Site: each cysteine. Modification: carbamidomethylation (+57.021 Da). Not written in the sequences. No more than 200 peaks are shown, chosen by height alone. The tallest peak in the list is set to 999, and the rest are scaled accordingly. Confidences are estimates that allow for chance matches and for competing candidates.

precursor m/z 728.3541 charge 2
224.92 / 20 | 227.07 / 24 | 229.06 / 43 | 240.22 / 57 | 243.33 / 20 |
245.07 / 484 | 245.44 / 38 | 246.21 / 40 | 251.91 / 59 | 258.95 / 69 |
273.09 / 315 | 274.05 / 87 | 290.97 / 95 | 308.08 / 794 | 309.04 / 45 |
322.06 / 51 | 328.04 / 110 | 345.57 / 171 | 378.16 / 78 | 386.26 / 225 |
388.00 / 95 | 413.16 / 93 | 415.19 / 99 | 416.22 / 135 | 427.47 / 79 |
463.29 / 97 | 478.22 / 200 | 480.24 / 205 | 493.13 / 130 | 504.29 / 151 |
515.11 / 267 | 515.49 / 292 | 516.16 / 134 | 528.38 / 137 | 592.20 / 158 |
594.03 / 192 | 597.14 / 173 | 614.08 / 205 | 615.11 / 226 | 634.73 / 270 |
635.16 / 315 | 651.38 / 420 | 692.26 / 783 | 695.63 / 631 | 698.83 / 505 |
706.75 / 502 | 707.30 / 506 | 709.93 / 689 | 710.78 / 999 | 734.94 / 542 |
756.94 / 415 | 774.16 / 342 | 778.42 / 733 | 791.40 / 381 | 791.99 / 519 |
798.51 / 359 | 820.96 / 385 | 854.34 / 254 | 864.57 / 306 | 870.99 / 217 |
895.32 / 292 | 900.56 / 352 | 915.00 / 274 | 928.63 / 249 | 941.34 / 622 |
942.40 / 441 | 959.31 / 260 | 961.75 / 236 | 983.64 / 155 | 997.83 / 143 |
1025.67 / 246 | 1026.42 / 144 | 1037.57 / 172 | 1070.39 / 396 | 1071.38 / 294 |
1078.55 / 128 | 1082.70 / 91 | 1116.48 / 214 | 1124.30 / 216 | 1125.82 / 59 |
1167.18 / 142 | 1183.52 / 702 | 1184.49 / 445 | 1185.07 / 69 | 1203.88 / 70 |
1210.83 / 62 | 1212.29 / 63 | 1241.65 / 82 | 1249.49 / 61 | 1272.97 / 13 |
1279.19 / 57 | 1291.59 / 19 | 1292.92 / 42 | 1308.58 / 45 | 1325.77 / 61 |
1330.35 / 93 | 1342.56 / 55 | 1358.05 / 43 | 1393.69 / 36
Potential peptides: {"(+26.02)-VFLEYADVDGSSK": 0.80}
Neutral mass: 1454.694 Da
Fragment annotation:
245.07 a2
273.09 b2
378.16 y4
386.26 b3
493.13 y5
515.11 b4
592.20 y6
707.30 y7
778.42 y8
941.34 y9
942.40 y9 isotope
1070.39 y10
1071.38 y10 isotope
1078.55 b9
1183.52 y11
1184.49 y11 isotope
1291.59 b12-H2O

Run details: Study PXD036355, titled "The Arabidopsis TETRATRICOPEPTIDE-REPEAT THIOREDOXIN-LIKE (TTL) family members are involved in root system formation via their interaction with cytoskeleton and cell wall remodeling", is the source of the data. This one is from Arabidopsis thaliana. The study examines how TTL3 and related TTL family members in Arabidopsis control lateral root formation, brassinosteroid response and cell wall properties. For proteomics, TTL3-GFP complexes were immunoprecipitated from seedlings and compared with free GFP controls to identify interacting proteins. Recorded for this sample: material: seedlings (2-week-old); extract: anti-GFP immunoprecipitate. The protease used was trypsin. Analysis was carried out on Orbitrap Fusion. The fragment scans are low resolution (about ±0.5 m/z).